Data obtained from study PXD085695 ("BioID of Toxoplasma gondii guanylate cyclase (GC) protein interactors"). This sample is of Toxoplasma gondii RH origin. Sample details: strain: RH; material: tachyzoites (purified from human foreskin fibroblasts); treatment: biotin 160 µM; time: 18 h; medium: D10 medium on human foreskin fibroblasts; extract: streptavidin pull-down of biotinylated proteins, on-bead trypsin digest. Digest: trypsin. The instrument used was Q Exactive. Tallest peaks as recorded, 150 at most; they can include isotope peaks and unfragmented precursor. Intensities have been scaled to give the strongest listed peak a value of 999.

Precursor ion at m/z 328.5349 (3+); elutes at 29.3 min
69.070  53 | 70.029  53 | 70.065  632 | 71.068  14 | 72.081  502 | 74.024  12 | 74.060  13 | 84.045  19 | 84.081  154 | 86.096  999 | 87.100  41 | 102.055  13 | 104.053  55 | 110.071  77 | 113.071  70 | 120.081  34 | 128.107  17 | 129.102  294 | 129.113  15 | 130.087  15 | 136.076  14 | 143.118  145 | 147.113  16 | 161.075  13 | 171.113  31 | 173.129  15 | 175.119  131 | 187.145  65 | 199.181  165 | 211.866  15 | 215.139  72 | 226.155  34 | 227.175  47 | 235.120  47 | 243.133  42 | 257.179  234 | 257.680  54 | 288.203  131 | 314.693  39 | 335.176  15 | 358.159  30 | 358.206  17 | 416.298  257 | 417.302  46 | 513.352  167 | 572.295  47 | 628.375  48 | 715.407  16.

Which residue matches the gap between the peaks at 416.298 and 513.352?
The spacing of 97.054 matches proline (P), whose residue mass is 97.053.

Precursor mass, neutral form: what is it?
Using (m/z − 1.00728) × 3, the mass is 982.583 Da.

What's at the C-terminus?
The residue is arginine (R).

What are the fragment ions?
86.096 imm. L/I; 70.065 imm. P; 416.298 y3; 257.179 y4^2+; 513.352 y4; 199.181 a2; 84.081 imm. K-NH3; 288.203 y2; 175.119 y1; 215.139 internal LE-CO; 257.680 y4^2+ 13C; 628.375 y5; 227.175 b2; 417.302 y3 13C; 243.133 internal LE; 87.100 imm. L/I 13C; 314.693 y5^2+; 226.155 internal PK; 358.159 internal LED; 84.045 imm. E-H2O; 129.113 imm. R; 71.068 imm. P 13C; 102.055 imm. E

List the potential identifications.
ILEDPKLR
Conf.: 0.99

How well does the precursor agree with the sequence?
With a calculated m/z of 328.5343, the error comes to +1.8 ppm.

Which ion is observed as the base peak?
The peak at m/z 86.096 is the ion imm. L/I, which here means the immonium ion of leucine or isoleucine.